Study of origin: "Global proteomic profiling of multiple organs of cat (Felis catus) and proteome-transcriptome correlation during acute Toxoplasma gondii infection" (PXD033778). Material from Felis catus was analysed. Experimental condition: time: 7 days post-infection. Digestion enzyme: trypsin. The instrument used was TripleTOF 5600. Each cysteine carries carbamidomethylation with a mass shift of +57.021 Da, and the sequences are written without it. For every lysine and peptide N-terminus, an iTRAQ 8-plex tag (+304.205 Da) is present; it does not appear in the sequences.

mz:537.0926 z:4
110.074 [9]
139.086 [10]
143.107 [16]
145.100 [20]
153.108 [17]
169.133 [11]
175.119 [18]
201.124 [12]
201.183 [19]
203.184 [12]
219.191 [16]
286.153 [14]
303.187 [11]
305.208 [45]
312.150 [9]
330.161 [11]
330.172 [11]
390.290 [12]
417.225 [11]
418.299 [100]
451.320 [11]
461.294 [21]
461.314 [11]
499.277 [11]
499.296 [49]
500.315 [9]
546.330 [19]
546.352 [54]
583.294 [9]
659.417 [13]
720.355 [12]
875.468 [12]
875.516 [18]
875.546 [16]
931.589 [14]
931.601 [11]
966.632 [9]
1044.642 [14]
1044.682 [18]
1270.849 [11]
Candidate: LQLTDLLIKPVQR - 99%
PTMs: only the fixed ones
Molecular formula: C84[13C]14H173N25[15N]2O25
Error: -4.3 ppm
Cleavages seen: 7 of 12
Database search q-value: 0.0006
Organism: Felis catus
Order not fixed by the main ion series: L3-D5, P10-Q12
Fragment assignments: 175.119 [y1] | 286.153 [y2-NH3] | 418.299 [b1] | 499.296 [y4] | 546.352 [b2] | 875.516 [b5] | 931.601 [y5] | 1044.682 [y6] | 1270.849 [y8]